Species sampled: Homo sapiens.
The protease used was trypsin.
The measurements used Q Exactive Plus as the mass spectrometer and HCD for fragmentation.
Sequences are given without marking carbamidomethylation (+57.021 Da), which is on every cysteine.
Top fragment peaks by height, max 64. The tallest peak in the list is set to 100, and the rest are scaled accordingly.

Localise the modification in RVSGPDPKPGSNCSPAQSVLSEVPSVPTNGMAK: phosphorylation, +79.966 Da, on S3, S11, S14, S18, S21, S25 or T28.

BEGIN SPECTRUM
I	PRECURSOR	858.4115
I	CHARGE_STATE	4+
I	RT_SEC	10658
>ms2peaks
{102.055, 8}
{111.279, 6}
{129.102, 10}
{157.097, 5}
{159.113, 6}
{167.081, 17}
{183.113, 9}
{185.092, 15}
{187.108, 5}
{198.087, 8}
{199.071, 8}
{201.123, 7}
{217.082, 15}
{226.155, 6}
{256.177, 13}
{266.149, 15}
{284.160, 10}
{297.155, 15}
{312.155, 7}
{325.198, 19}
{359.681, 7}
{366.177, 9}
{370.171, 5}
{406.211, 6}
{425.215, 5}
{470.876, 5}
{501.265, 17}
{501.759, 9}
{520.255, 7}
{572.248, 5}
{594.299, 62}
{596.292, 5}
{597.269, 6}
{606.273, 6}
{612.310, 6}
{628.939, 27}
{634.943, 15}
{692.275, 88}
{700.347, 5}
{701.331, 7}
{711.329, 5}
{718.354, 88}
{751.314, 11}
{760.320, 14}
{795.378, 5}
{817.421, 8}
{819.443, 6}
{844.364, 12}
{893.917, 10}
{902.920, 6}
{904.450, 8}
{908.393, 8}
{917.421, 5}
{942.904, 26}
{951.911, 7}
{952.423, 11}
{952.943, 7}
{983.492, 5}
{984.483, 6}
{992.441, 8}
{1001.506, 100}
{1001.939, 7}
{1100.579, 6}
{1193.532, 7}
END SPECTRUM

With the modification on S3 there is a fit to b6+ at 692.275 and b8+ at 917.421; with it on S11 there is not. The evidence from b6+ at 692.275 and b8+ at 917.421 fits S3 and not S14. There is a fit between b6+ at 692.275, b14++ at 760.320 and b16++ at 844.364 and S3, and none between b6+ at 692.275, b14++ at 760.320 and b16++ at 844.364 and S18. The modification resides on S3; written in full, RVS[+79.9663]GPDPKPGSNCSPAQSVLSEVPSVPTNGMAK.

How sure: 99%
Peak labels:
* 102.055 = Imm-E
* 129.102 = y1-H2O+
* 157.097 = internal SP-CO
* 159.113 = internal SV-CO
* 167.081 = internal SP-H2O
* 185.092 = internal SP
* 187.108 = internal SV
* 199.071 = internal SE-H2O
* 201.123 = y2-NH3+
* 217.082 = internal SE
* 226.155 = internal PK
* 256.177 = b2+
* 266.149 = internal VPS-H2O
* 284.160 = internal VPS
* 297.155 = internal PAQ
* 325.198 = b3-H3PO4+
* 359.681 = y7++
* 370.171 = internal PTNG
* 406.211 = y4+
* 520.255 = y5+
* 572.248 = internal PTNGMA
* 594.299 = b6-H3PO4+
* 634.943 = b18+++
* 692.275 = b6+
* 700.347 = y7-H2O+
* 701.331 = y7-NH3+
* 711.329 = b14-H3PO4++
* 718.354 = y7+
* 751.314 = b14-H2O++
* 760.320 = b14++
* 795.378 = b16-H3PO4++
* 817.421 = y8+
* 819.443 = b8-H3PO4+
* 844.364 = b16++
* 902.920 = b18-H3PO4++
* 904.450 = y9+
* 908.393 = b17++
* 917.421 = b8+
* 942.904 = b18-H2O++
* 951.911 = b18++
* 983.492 = y10-H2O+
* 984.483 = y29+++
* 992.441 = b19-H2O++
* 1001.506 = y10+
* 1100.579 = y11+